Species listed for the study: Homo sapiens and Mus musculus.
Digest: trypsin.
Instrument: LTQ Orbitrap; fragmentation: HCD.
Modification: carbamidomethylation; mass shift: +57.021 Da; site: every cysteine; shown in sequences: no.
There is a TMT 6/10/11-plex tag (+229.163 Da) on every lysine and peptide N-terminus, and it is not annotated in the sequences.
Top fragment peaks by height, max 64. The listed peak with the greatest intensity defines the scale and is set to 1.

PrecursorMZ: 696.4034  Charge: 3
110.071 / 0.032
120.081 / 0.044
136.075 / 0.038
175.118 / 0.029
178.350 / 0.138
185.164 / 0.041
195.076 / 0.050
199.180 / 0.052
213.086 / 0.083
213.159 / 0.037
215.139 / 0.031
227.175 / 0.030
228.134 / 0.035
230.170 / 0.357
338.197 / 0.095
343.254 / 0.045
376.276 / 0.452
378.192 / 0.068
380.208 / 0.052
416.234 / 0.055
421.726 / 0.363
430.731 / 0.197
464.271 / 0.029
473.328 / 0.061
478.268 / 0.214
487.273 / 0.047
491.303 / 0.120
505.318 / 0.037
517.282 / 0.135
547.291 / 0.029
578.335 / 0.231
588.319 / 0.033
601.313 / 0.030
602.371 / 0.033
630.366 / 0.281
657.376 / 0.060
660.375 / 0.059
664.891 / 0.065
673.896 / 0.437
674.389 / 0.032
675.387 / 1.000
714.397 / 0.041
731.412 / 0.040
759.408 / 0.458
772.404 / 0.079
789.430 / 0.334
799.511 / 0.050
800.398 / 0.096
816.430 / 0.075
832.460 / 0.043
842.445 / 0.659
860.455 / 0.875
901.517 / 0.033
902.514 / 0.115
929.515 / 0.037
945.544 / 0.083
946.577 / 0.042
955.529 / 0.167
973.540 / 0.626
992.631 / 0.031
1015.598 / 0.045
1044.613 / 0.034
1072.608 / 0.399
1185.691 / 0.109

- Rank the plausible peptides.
  GETLETLVLLNPSDK
How sure: confident, 99%

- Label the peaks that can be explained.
  y4 (675.387) | b6 (860.455) | b6-18 (842.445) | b7 (973.540) | b5 (759.408) | y1 (376.276) | b8 (1072.608) | tag ion (230.170) | y5 (789.430) | b4 (630.366) | y3 (578.335) | b7-18 (955.529) | b3 (517.282) | y2 (491.303) | y6 (902.514) | b9 (1185.691) | y4^2 (338.197) | a7 (945.544) | y5-17 (772.404) | y4-18 (657.376) | b2 (416.234) | int(LL-28) (199.180) | y7 (1015.598) | a6 (832.460) | int(LV-28) (185.164) | a5 (731.412) | int(LV) (213.159) | int(LN) (228.134) | a8 (1044.613) | a4 (602.371) | int(TL) (215.139) | int(LL) (227.175)

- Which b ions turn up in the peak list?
  b2, b3, b4, b5, b6, b7, b8 and b9.

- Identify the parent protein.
  Microtubule-associated protein 1S (Map1s, Q8C052, Mus musculus), residues 85 to 99.